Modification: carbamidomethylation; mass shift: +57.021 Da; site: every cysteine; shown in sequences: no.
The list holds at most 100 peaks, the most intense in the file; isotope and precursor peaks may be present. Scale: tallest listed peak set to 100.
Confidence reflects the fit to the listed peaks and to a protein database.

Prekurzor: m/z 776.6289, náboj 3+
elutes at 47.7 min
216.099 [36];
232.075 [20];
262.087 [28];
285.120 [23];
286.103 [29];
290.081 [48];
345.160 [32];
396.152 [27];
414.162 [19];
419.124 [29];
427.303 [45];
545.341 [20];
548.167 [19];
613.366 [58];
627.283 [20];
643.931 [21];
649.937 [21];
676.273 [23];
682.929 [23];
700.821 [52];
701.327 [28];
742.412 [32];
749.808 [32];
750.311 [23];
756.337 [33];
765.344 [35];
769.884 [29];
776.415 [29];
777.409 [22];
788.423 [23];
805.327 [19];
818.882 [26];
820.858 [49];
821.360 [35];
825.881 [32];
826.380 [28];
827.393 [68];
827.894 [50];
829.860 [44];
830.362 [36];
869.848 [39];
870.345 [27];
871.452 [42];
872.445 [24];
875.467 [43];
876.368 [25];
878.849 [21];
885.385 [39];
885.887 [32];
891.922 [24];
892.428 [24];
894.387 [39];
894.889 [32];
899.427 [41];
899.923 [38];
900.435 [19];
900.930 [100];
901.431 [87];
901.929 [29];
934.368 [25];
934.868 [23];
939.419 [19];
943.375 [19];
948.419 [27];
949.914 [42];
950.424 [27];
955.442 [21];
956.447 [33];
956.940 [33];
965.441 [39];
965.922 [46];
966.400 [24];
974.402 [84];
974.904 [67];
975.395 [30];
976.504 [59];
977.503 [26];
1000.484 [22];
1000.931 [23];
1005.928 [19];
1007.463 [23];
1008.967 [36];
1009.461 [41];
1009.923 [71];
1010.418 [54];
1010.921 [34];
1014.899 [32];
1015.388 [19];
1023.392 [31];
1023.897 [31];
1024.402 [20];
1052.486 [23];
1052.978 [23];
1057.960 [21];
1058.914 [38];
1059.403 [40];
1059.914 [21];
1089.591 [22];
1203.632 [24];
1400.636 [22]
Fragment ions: b3 (345.16), y4 (427.30), y6 (613.37), y12-H3PO4++ (676.27), y7 (742.41), y13-H3PO4++ (749.81), y13-H3PO4++ isotope (750.31), y8 (871.45), y15-H3PO4++ (878.85), y16-H3PO4++ (943.38), y17-H3PO4++ (1023.39), y17-H3PO4++ isotope (1023.90), y17-H3PO4++ 2nd isotope (1024.40), y18-H3PO4++ (1058.91)
Rank 1: IACEEEFS[+79.9663]DS[+79.9663]EEEGEGGR[+6.0201]K[+4.0251] (high)
Modified residues: phosphorylation on S8, phosphorylation on S10, a heavy SILAC label on R18 and a SILAC label on K19
Formula: C80[13C]6H130[2H]4N24O45P2S
Calculated monoisotopic mass: 2326.8583 Da
Precursor mass error: +2.8 ppm
Share of listed intensity explained: 13%
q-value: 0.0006
Source protein: Histone deacetylase 1 (HDAC1, Q13547)
Observed mass: 2326.865 Da

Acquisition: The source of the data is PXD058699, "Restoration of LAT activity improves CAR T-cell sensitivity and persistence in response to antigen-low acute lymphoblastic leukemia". Taxon: Homo sapiens. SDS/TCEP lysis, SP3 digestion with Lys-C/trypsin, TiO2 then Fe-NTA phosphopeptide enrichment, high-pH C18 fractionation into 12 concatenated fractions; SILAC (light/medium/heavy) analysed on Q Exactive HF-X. Sample details: strain: Jurkat (CD22BBz CAR clone) co-incubated with NALM6; material: cells; time: 15 min co-incubation; extract: phosphopeptides (TiO2 and Fe-NTA enrichment); fraction: high pH fraction 11. The digestion used trypsin. Acquired on Q Exactive HF-X with HCD.